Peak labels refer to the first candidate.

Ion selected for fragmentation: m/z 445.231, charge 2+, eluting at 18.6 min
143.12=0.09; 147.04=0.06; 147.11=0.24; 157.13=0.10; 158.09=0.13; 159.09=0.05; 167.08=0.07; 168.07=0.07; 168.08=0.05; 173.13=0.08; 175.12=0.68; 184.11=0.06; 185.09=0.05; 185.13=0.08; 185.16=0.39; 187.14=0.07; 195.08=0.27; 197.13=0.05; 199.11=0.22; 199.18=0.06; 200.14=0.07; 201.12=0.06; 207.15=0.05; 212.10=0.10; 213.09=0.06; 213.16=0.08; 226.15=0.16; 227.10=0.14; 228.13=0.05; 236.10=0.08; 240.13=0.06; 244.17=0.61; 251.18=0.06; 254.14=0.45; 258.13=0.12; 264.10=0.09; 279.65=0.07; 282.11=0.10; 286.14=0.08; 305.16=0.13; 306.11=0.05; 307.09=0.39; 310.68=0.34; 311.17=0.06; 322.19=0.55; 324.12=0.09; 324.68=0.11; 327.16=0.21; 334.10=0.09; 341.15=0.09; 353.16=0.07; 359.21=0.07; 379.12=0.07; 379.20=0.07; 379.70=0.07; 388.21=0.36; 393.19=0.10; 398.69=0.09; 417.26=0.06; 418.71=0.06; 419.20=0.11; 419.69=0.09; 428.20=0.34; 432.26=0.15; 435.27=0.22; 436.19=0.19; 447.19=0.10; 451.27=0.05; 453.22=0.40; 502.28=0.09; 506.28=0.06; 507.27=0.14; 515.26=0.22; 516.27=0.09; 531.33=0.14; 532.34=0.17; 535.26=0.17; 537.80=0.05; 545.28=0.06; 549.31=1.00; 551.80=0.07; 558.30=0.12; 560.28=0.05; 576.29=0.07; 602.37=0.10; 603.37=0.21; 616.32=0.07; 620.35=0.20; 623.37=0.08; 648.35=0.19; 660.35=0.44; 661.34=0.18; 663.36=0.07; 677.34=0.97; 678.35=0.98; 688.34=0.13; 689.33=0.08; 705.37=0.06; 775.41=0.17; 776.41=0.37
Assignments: 175.12 = y1 +R, 322.19 = y2 +F, 435.27 = y3 +I, 549.31 = y4 +N, 678.35 = y5 +E, 775.41 = y6 +P, 388.21 = y6 2+, 212.10 = b2 +NP, 341.15 = b3 +E, 158.09 = y1-NH3, 305.16 = y2-NH3, 660.35 = y5-H2O, 379.20 = y6-H2O 2+, 195.08 = b2-NH3, 324.12 = b3-NH3, 184.11 = a2
Top hit: NPENIFR
Reliability: 99%
Modifications: none; Elemental formula: C39H60N12O12; Monoisotopic mass: 888.4454 Da; Explained intensity: 32%; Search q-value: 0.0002; Protein: Aldehyde dehydrogenase family 7 member B4 (ALDH7B4, Q9SYG7); Position in protein: 432-438; Protein's organism: Arabidopsis thaliana; Precursor neutral mass: 888.447 Da

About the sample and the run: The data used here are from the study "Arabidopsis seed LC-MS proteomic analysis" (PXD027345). This sample is of Arabidopsis thaliana origin. Sample conditions: strain: Columbia-0; material: germinating seeds; genotype: wild type; extract: total protein, chloroform/methanol precipitation, tryptic digest. Digestion was done with trypsin. Fragment spectra were generated by HCD and measured on Q Exactive HF.